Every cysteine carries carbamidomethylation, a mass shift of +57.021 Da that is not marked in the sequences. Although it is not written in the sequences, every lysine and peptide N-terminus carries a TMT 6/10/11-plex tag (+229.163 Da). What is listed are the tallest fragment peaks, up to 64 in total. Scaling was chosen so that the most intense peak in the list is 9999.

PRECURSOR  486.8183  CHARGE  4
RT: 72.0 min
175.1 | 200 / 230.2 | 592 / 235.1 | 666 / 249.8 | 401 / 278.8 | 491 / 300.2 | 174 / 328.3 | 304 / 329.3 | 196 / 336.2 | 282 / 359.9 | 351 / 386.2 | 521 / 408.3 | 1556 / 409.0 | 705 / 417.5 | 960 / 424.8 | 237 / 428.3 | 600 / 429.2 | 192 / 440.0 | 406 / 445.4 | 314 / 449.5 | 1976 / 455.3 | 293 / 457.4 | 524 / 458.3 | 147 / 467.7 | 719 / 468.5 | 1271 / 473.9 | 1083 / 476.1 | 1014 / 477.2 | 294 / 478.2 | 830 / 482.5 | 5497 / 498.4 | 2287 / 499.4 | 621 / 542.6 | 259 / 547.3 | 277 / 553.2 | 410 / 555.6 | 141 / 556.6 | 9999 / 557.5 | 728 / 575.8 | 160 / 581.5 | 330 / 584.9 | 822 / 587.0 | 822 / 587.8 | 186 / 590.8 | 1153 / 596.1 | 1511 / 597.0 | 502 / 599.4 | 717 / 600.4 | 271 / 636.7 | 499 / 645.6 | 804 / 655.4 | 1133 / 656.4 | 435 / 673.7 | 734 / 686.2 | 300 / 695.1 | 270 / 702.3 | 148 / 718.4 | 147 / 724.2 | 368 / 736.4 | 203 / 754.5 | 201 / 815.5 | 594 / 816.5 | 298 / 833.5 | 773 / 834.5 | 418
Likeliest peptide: VVQVVKPHTPLIR (confidence 99%)
Formula: C85[13C]8H160N22[15N]2O20
Backbone bonds with an ion: 9 of 12
Protein's organism: Homo sapiens
Order taken from the database: V1-V2, P10-I12
Fragment matches: y7-H2O 2+ = 408.3; y7 2+ = 417.5; b2 = 428.3; b2 iso1 = 429.2; b8 3+ = 449.5; precursor-H2O 4+ = 482.5; y4 = 498.4; y4 iso1 = 499.4; b6 2+ = 556.6; y8-H2O 2+ = 587.0; b12 3+ = 590.8; y8 2+ or b7-H2O 2+ = 596.1; y5 = 599.4; y5 iso1 = 600.4; y9 2+ = 645.6; b4 = 655.4; b4 iso1 = 656.4; y10 2+ = 695.1; y6 = 736.4; b5 = 754.5; y7 = 833.5; y7 iso1 = 834.5

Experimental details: Sample species: Homo sapiens. Sample details: fraction: 5. Proteins were digested with trypsin. Instrument: Orbitrap Fusion Lumos, CID. Fragments were measured at unit resolution, so match them within 0.5 m/z.